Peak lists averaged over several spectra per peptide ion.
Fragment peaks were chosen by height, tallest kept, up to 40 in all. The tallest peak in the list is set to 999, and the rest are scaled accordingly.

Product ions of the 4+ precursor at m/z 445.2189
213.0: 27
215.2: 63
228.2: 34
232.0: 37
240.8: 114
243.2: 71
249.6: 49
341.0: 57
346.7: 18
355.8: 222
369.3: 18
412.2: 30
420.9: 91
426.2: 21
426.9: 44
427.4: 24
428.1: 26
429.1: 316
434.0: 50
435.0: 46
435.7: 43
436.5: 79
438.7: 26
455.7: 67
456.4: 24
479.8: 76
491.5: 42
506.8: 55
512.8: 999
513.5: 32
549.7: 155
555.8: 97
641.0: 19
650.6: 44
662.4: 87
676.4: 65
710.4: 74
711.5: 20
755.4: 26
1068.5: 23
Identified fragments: [(232.0, "y2"), (243.2, "b2"), (355.8, "y6^2"), (369.3, "y3"), (412.2, "y7^2"), (455.7, "y8^2"), (549.7, "y14-H2O^3"), (555.8, "y14^3"), (650.6, "y11^2"), (710.4, "y6"), (711.5, "y6 isotope"), (755.4, "b6"), (1068.5, "b9")]
First choice: LEVHM[Oxidation]EISLPDEHGR
Certainty: firm
Theoretical neutral mass: 1776.8465 Da
Explained intensity: 26%
Bonds covered: 9 of 14
From protein: Vesicular-fusion protein sec18 (sec18, Q9P7Q4)
Position in protein: 440-454
Protein's organism: Schizosaccharomyces pombe

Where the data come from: The sample analysed here came from Schizosaccharomyces pombe. Ion dissociation was performed by CID. Fragment masses are of low resolution, good to about 0.5 m/z.